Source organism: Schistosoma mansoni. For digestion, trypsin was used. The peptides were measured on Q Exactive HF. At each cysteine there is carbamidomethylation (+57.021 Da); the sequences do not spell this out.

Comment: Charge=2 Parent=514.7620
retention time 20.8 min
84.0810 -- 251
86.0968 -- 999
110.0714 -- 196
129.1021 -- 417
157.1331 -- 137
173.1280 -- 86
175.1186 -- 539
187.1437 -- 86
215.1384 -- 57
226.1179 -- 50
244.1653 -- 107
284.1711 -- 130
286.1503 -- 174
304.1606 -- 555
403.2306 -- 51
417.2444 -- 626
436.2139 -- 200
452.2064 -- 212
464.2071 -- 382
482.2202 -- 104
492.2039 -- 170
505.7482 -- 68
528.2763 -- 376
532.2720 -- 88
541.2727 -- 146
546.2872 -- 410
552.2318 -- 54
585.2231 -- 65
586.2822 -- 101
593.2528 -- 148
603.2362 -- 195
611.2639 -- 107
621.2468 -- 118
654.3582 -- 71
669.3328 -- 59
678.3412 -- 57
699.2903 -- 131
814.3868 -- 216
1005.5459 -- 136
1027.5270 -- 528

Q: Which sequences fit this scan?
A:
- ITCLAADHK	secure, 99%

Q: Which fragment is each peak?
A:
y_2: 284.1711
y_5: 541.2727
y_6: 654.3582
y_7: 814.3868
b_2: 215.1384
y_1-H2O: 129.1021
a_2: 187.1437
imm. K-NH3: 84.0810
imm. L/I: 86.0968
imm. H: 110.0714

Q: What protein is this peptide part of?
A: DUF5736 domain-containing protein (A0A3Q0KQF3), residues 130 to 138.

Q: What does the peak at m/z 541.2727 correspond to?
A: m/z 541.2727 is y_5: the last 5 residues (AADHK), charge 1+.